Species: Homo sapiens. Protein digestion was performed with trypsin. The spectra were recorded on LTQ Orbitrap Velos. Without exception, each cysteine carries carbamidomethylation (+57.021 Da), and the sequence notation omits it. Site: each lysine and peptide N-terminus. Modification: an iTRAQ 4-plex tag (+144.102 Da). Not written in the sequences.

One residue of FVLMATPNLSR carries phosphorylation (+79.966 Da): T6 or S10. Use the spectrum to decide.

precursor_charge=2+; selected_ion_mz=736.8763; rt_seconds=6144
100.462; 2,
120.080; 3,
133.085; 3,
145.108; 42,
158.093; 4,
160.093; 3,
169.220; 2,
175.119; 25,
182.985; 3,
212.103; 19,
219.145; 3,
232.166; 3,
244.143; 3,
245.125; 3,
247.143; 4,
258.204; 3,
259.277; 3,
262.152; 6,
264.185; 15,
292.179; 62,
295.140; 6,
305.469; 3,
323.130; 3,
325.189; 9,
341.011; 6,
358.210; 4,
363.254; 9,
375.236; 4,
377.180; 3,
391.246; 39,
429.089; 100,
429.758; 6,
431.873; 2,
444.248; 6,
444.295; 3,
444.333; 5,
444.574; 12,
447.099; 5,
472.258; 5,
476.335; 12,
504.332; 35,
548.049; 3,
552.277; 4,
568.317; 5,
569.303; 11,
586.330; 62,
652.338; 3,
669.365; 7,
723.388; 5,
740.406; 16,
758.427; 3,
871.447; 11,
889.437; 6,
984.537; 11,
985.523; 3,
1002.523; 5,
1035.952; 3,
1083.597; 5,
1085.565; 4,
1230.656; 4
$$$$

Looking at y2+ at 262.152, y3+ at 375.236 and y5+ at 586.330, the match is with T6, not with S10. The residue carrying it is T6: FVLMAT[Phospho]PNLSR.

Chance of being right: 99%
Explained peaks: b1+ (292.179), y5+ (586.330), intact tag (145.108), b2+ (391.246), b3+ (504.332), y1+ (175.119), internal PN (212.103), y7-H3PO4+ (740.406), a1+ (264.185), a3+ (476.335), y5-NH3+ (569.303), y8-H3PO4+ (871.447), y9-H3PO4+ (984.537), internal PNL (325.189), a2+ (363.254), y6-H3PO4+ (669.365), y2+ (262.152), y4-NH3+ (472.258), y10-H3PO4+ (1083.597), y5-H2O+ (568.317), y1-NH3+ (158.093), y3+ (375.236), y3-NH3+ (358.210), y2-NH3+ (245.125), imm(F) (120.080), y2-H2O+ (244.143)